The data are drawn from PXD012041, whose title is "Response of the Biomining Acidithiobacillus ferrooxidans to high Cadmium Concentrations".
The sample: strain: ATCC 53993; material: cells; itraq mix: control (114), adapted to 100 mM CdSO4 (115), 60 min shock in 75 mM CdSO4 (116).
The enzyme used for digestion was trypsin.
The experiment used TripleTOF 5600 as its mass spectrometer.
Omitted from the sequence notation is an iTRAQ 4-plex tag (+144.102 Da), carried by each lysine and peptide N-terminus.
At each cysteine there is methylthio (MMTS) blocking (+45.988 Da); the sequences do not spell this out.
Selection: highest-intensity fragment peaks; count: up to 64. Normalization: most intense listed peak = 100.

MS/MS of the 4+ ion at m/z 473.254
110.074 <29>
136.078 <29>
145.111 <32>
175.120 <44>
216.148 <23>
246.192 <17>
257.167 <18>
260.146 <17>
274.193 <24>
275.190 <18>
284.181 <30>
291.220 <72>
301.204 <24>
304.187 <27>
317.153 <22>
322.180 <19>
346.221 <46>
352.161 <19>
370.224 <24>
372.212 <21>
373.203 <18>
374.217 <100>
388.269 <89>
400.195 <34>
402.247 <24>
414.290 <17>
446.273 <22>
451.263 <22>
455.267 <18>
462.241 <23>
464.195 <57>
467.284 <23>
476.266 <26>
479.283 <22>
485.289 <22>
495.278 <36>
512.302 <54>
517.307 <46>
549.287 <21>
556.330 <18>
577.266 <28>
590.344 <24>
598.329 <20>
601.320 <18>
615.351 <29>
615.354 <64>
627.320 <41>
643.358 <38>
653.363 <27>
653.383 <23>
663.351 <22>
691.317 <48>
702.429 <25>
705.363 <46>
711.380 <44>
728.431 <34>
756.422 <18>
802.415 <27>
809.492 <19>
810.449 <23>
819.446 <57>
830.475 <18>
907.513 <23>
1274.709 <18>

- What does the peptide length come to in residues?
  The peptide is 14 residues long.

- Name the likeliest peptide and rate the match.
  RPNMLLSDPDRLYR [confident]

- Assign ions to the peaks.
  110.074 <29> [unknown]
136.078 <29> [imm Y]
145.111 <32> [unknown]
175.120 <44> [y1]
216.148 <23> [unknown]
246.192 <17> [unknown]
257.167 <18> [unknown]
260.146 <17> [unknown]
274.193 <24> [unknown]
275.190 <18> [unknown]
284.181 <30> [unknown]
291.220 <72> [unknown]
301.204 <24> [unknown]
304.187 <27> [y4++]
317.153 <22> [unknown]
322.180 <19> [b4++]
346.221 <46> [unknown]
352.161 <19> [unknown]
370.224 <24> [unknown]
372.212 <21> [unknown]
373.203 <18> [unknown]
374.217 <100> [unknown]
388.269 <89> [unknown]
400.195 <34> [unknown]
402.247 <24> [unknown]
414.290 <17> [unknown]
446.273 <22> [unknown]
451.263 <22> [y3]
455.267 <18> [unknown]
462.241 <23> [unknown]
464.195 <57> [unknown]
467.284 <23> [unknown]
476.266 <26> [unknown]
479.283 <22> [unknown]
485.289 <22> [unknown]
495.278 <36> [b3-NH3]
512.302 <54> [b3]
517.307 <46> [unknown]
549.287 <21> [unknown]
556.330 <18> [unknown]
577.266 <28> [unknown]
590.344 <24> [y4-NH3]
598.329 <20> [unknown]
601.320 <18> [unknown]
615.351 <29> [a4]
615.354 <64> [unknown]
627.320 <41> [unknown]
643.358 <38> [b4]
653.363 <27> [unknown]
653.383 <23> [unknown]
663.351 <22> [unknown]
691.317 <48> [unknown]
702.429 <25> [unknown]
705.363 <46> [y5-NH3]
711.380 <44> [b11-H2O++]
728.431 <34> [a5]
756.422 <18> [b5]
802.415 <27> [y6-NH3]
809.492 <19> [unknown]
810.449 <23> [unknown]
819.446 <57> [y6]
830.475 <18> [unknown]
907.513 <23> [unknown]
1274.709 <18> [unknown]

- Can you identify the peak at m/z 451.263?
  The annotation at m/z 451.263 is y3, which stands for the last 3 residues (LYR), charge 1+.

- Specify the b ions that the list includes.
  b3, b4 and b5.

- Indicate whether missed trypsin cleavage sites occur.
  After R11; 1 in total.